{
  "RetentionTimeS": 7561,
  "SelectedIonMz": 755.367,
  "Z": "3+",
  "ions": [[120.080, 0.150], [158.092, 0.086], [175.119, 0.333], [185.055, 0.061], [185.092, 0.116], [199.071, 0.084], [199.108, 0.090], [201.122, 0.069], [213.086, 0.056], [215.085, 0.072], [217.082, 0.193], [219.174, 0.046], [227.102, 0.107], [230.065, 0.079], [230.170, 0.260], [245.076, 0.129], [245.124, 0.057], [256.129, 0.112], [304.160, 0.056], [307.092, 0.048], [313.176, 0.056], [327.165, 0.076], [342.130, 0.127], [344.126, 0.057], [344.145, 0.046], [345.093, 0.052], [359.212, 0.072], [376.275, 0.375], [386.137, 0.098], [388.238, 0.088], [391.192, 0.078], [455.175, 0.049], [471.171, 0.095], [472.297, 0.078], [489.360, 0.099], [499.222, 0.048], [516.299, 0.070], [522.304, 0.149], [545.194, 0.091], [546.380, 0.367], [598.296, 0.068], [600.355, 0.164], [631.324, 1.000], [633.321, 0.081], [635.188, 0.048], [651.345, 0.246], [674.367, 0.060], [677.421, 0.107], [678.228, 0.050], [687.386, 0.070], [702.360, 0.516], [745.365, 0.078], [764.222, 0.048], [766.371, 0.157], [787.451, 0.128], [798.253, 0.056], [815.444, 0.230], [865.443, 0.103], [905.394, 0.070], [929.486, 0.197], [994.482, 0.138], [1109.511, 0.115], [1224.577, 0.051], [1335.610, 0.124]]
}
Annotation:
y1 +R	175.119
y4 +FLS	522.304
y5 +E	651.345
y6 +D	766.371
y7 +V	865.443
y8 +E	994.482
y9 +D	1109.511
y11 +PE	1335.610
b2 +[TMT6plex]-GT	388.238
b3 +Q	516.299
b4 +D	631.324
b5 +A	702.360
b6 +L	815.444
b7 +N	929.486
y1-NH3	158.092
y2-NH3	245.124
a5	674.367
a6	787.451
internal-PE-CO	199.108
internal-LS	201.122
internal-ED-CO	217.082
internal-PE	227.102
internal-ED	245.076
internal-PED	342.130
internal-DEV	344.145
internal-PEDE	471.171
F immonium	120.080
whole tag	230.170
What it could be:
#1 [TMT6plex]-GTQDALNPEDEVDEFLSR (99%)
Mods: a TMT 6/10/11-plex tag on the N-terminus; Taxon: Homo sapiens; Stretches of unproven order: G1-T2, P8-E9, F15-S17

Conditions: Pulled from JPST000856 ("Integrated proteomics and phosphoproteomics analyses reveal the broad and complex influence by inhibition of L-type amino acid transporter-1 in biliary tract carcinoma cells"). Sample: Homo sapiens. Recorded for this sample: strain: KKU-100; material: biliary tract cancer cells; extract: whole proteome. The enzyme used for digestion was trypsin. Source instrument: Q Exactive.